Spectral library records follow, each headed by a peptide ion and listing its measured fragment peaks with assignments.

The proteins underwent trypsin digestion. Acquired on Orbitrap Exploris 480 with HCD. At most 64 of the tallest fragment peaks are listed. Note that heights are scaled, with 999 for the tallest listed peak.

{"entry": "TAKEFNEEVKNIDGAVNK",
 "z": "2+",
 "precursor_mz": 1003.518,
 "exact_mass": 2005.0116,
 "peakList": [[940.518,999,"y9-H2O"],[129.102,436,"y1-H2O"],[995.002,425,"precursor-NH3++"],[986.529,386],[111.504,348],[488.282,347,"y5"],[261.155,316,"y2"],[111.617,297],[620.360,287],[985.514,216],[792.406,210],[430.228,184,"b4"],[111.559,160],[917.468,159,"y16++"],[1519.737,157,"b13 isotope"],[958.528,155,"y9"],[1518.741,152,"b13"],[830.436,150,"y8"],[994.508,141,"precursor-H2O++"],[603.308,121,"y6"],[360.223,120,"y3"],[1576.791,117,"y14"],[930.956,115,"b17++ isotope"],[1048.490,114,"b9"],[735.386,108],[1429.724,105,"y13"],[913.495,98],[1057.598,97,"y10"],[1746.866,95],[577.297,86,"b5"],[1186.636,83,"y11"],[853.422,71,"y15++"],[1176.586,70,"b10"],[930.457,70,"b17++"],[820.380,70,"b7"],[1745.878,69,"b16"],[873.442,66,"b16++"],[874.458,65],[939.466,63],[1404.715,63,"b12 isotope"],[349.207,62],[949.427,61,"b8"],[301.186,60,"b3"],[1315.685,60,"y12"],[1403.706,59,"b12"],[1705.857,57],[1520.758,54],[1646.803,53,"b15"],[412.218,53,"b4-H2O"],[716.393,53,"y7"],[981.999,52],[987.492,51],[559.344,50],[939.998,49],[691.340,48,"b6"],[739.396,48],[849.911,47],[462.290,47],[244.129,47,"y2-NH3"],[757.408,45],[840.440,45],[147.113,44,"y1"],[175.118,42],[968.536,42]]}
Est. probability: 0.99

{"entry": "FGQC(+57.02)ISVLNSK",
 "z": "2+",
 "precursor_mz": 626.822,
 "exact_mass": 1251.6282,
 "peakList": [[120.081,999,"imm. F"],[647.372,795,"y6"],[920.485,648,"y8"],[101.071,548,"imm. Q"],[878.510,398],[760.457,396,"y7"],[136.076,385],[772.466,370],[129.102,365,"y1-H2O"],[234.123,333],[461.271,319,"y4"],[991.596,312],[216.097,295],[348.188,265,"y3"],[147.112,252,"y1"],[515.770,248,"y9-H2O++"],[333.155,232,"b3"],[560.756,228],[701.431,224],[262.118,220],[1105.566,217,"y10"],[368.153,210],[186.087,180],[561.250,174],[520.288,173],[205.097,160,"b2"],[1024.509,157],[175.119,155],[560.344,144,"y5"],[104.053,143],[1023.459,134],[234.146,131,"y2"],[777.465,128],[570.275,119],[779.393,112],[937.493,110],[228.134,108],[199.180,108],[894.411,107],[222.123,106],[992.624,106],[493.185,104,"b4"],[618.328,104],[130.086,104,"y1-NH3"],[375.201,103],[105.066,102],[1120.501,101],[481.239,101],[404.225,100],[157.133,97],[185.129,94],[257.125,86],[171.149,83],[402.177,83,"internal QC(+57.02)I"],[885.565,83],[185.164,82],[908.453,81],[249.159,80],[177.102,80,"a2"],[517.311,80],[199.144,78],[110.071,77],[350.182,75],[346.118,74,"internal GQC(+57.02)"]]}
Est. probability: 0.99

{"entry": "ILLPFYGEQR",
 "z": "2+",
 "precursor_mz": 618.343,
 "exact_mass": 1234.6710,
 "peakList": [[896.427,999,"y7"],[227.175,645,"b2"],[505.250,526],[392.164,475],[199.180,370,"a2"],[448.716,335,"y7++"],[391.161,332],[143.118,319],[477.253,273],[786.435,236],[120.081,210,"imm. F"],[1009.512,188,"y8"],[136.076,167,"imm. Y"],[652.304,165,"y5"],[171.113,156],[842.978,155],[276.134,151],[590.338,150],[129.102,143],[508.277,139],[300.155,138],[799.372,132,"y6"],[362.226,129],[935.446,122],[636.861,120],[504.245,110],[728.921,109],[357.175,102],[201.123,99],[390.221,98],[229.118,96],[670.450,93],[217.133,91],[460.228,90],[775.422,89],[147.113,88],[573.311,86],[416.197,83],[102.055,83,"imm. E"],[219.113,81],[361.224,80],[245.130,78],[476.250,76],[173.128,75],[1159.629,74],[625.333,73],[501.287,72],[600.326,71],[202.082,71],[1272.718,70],[487.240,70],[489.238,70,"y4"],[693.403,69],[388.205,68],[529.286,68],[842.424,67],[843.457,65],[249.160,64],[335.142,62],[459.237,62],[174.087,58],[471.263,57],[516.289,56],[334.138,56]]}
Est. probability: 0.99

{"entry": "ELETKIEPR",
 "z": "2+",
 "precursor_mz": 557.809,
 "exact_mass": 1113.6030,
 "peakList": [[272.171,999,"y2"],[548.804,894,"precursor-H2O++"],[129.102,607],[743.440,545,"y6"],[215.139,536,"a2"],[514.299,479,"y4"],[872.483,446,"y7"],[642.394,281,"y5"],[243.134,256,"b2"],[102.055,245,"a1"],[427.740,243,"y7-H2O++"],[401.214,220,"y3"],[493.287,208,"y8++"],[136.076,200],[175.119,187,"y1"],[197.128,172],[372.224,156,"y6++"],[843.447,151,"b7"],[436.746,147,"y7++"],[230.150,146,"internal TK"],[235.144,142],[852.503,138],[110.071,137],[225.123,131,"b2-H2O"],[147.113,126],[825.434,112,"b7-H2O"],[540.297,101],[539.796,84],[714.409,75,"b6"],[696.394,73,"b6-H2O"],[455.208,69],[372.173,68,"b3"],[205.064,66],[602.324,63],[354.166,63,"b3-H2O"],[549.788,63],[255.144,61,"y2-NH3"],[130.087,60],[321.700,60,"y5++"],[659.349,53],[519.583,51],[601.322,50,"b5"],[437.256,48],[173.128,47],[583.313,47,"b5-H2O"],[231.097,46,"internal ET"],[519.249,45],[560.336,45],[854.466,45,"y7-H2O"],[155.080,45],[636.312,43],[552.269,42],[185.092,41],[212.139,41,"internal TK-H2O"],[213.087,40,"internal ET-H2O"],[539.282,39],[525.269,39],[120.081,37],[124.039,37],[565.298,35],[472.273,35],[244.133,34],[141.066,34],[112.087,34,"imm. R-NH3"]]}
Est. probability: 0.99

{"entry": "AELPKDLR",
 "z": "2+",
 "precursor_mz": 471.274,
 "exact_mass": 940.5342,
 "peakList": [[628.377,999,"y5"],[201.087,609,"b2"],[288.202,576,"y2"],[129.102,421],[314.692,414,"y5++"],[201.123,402],[120.081,395],[356.739,350],[712.472,296],[183.149,264],[731.404,248],[173.092,247,"a2"],[371.234,198,"y6++"],[175.119,194,"y1"],[741.462,175,"y6"],[211.144,155],[136.075,152],[147.113,143],[219.149,141],[183.113,133],[804.387,125],[338.181,120],[654.345,118,"b6"],[632.335,113],[341.182,112,"internal PKD"],[679.377,112],[694.339,111],[451.269,107],[794.402,105],[682.251,104],[564.352,101],[439.224,97],[829.316,90],[531.326,89,"y4"],[586.294,87],[102.055,87,"imm. E"],[379.213,75],[130.086,73],[502.334,70],[226.155,68],[229.117,67],[157.133,62],[110.071,59],[723.398,59],[233.164,58],[159.092,57],[844.489,57],[757.420,57],[454.270,56],[155.081,53],[403.231,53,"y3"],[104.053,51],[680.369,47],[101.071,47],[173.128,46],[660.366,45],[461.791,43],[450.219,43],[263.069,42],[615.426,42],[261.157,41,"b5-H2O++"],[378.096,40],[211.107,40],[452.331,39]]}
Est. probability: 0.99